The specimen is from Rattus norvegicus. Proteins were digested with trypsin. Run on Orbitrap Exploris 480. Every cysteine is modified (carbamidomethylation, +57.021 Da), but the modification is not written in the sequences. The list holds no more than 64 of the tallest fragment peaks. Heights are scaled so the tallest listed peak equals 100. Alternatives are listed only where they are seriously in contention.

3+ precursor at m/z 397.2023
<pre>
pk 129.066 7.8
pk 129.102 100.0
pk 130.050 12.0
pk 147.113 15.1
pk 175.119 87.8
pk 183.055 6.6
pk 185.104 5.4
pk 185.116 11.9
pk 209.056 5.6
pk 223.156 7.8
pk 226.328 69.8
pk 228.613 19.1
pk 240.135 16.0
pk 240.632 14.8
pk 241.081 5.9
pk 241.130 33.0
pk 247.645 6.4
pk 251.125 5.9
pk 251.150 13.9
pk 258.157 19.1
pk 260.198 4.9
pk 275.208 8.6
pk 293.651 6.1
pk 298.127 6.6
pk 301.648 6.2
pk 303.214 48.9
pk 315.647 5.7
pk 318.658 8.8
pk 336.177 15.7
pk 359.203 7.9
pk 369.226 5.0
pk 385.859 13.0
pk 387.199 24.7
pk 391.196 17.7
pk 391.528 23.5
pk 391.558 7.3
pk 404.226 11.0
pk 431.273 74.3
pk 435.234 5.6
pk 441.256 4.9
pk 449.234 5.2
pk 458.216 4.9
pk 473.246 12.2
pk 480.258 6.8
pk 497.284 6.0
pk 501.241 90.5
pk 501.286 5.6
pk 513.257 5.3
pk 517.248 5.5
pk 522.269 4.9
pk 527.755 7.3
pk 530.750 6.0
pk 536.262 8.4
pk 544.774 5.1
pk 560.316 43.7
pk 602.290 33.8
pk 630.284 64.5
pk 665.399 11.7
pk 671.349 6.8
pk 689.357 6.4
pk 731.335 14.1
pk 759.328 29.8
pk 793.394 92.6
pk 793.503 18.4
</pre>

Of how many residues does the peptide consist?
9 residues in total.

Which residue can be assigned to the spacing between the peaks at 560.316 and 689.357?
With a residue mass of 129.043, glutamate (E) matches the gap of 129.041.

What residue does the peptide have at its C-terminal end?
R (arginine).

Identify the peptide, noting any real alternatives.
  TRENEEQKR	near certain

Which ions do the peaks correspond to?
175.12 = y1 | 241.13 = b2-NH3 | 251.13 = b4++ | 258.16 = b2 | 303.21 = y2 | 315.65 = b5++ | 336.18 = y5-H2O++ | 359.20 = a3 | 387.20 = b3 | 391.20 = parent-H2O+++ | 391.53 = parent-NH3+++ | 431.27 = y3 | 458.22 = y7-NH3++ | 473.25 = a4 | 501.24 = b4 | 536.26 = y8-NH3++ | 544.77 = y8++ | 560.32 = y4 | 602.29 = a5 | 630.28 = b5 | 671.35 = y5-H2O | 689.36 = y5 | 731.34 = a6 | 759.33 = b6

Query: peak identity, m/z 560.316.
That's y4 at m/z 560.316, in other words the last 4 residues (EQKR), charge 1+.